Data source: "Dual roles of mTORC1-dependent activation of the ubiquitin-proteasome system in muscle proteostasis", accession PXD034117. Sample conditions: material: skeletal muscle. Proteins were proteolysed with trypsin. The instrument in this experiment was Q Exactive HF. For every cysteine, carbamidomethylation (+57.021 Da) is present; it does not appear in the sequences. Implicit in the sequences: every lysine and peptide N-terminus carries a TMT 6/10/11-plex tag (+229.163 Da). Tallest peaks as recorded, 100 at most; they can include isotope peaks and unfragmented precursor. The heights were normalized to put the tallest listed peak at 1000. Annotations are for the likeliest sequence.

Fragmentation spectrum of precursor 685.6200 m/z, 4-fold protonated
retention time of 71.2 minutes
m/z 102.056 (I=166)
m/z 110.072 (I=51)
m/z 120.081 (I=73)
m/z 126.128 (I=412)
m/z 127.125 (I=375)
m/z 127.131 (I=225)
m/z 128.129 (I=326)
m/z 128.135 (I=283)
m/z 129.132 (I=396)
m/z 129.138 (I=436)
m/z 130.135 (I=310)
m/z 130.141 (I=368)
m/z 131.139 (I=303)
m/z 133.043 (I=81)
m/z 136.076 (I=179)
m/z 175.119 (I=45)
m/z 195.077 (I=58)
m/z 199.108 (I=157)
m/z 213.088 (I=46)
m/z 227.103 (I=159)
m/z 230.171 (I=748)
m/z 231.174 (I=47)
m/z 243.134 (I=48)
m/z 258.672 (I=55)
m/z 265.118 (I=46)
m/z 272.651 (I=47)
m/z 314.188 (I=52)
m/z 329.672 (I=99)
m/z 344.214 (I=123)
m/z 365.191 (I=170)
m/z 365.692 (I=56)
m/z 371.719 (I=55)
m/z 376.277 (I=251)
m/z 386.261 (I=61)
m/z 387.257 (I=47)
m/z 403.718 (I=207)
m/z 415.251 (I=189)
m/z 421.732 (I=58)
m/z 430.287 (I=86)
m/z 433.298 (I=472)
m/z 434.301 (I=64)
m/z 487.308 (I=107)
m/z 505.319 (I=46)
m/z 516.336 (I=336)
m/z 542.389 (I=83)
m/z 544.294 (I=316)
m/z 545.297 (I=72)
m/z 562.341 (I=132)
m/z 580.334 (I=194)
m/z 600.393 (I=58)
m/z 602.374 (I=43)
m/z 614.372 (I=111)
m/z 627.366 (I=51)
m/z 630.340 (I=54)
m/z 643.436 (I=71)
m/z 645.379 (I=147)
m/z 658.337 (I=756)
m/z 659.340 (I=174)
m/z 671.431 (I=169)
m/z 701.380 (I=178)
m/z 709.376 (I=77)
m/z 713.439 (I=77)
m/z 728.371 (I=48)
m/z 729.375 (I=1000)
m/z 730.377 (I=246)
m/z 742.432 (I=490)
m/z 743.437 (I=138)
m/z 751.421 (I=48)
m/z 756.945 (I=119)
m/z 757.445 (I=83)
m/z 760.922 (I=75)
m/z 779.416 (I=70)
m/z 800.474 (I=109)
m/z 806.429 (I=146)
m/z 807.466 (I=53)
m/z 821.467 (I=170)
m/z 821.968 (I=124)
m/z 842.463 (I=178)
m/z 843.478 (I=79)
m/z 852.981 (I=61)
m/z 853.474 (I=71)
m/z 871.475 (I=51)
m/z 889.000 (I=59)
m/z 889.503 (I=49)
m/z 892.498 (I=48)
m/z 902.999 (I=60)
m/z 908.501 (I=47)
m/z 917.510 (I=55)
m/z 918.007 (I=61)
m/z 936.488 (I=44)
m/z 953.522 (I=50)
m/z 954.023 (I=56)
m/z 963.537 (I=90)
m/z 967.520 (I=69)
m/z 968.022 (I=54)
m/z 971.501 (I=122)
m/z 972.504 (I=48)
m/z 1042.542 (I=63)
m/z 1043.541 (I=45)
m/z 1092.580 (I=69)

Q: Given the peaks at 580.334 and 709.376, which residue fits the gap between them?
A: A residue mass of 129.043, that of glutamate (E), matches the observed gap of 129.042.

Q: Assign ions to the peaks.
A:
376.277  y1+ +K
433.298  y2+ +G
580.334  y3+ +M[Oxidation]
709.376  y4+ +E
806.429  y5+ +P
403.718  y5++
344.214  b1+ +N
415.251  b2+ +A
544.294  b3+ +E
658.337  b4+ +N
729.375  b5+ +A
842.463  b6+ +I
971.501  b7+ +E
1042.542  b8+ +A
756.945  b10++ +LK
821.467  b11++ +E
902.999  b12++ +Y
967.520  b13++ +E
516.336  y3-CH4SO+
645.379  y4-CH4SO+
742.432  y5-CH4SO+
371.719  y5-CH4SO++
871.475  y6-CH4SO+
387.257  a2+
630.340  a4+
701.380  a5+
199.108  int. EP-CO
227.103  int. EP
243.134  int. IE
487.308  int. KE
542.389  int. ALK
600.393  int. LKE
671.431  int. EALK
779.416  int. KEYE
102.056  Imm-E
136.076  Imm-Y
230.171  whole tag
126.128  reporter
127.125  reporter
127.131  reporter
128.129  reporter
128.135  reporter
129.132  reporter
129.138  reporter
130.135  reporter
130.141  reporter
131.139  reporter
231.174  whole tag M+1
434.301  y2+ M+1
545.297  b3+ M+1
659.340  b4+ M+1
730.377  b5+ M+1
743.437  y5-CH4SO+ M+1
757.445  b10++ M+1
821.968  b11++ M+1
968.022  b13++ M+1
972.504  b7+ M+1
1043.541  b8+ M+1

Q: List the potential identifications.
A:
  NAENAIEALKEYEPEM[Oxidation]GK: 0.99

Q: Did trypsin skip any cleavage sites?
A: Yes: after K10 (1 in all).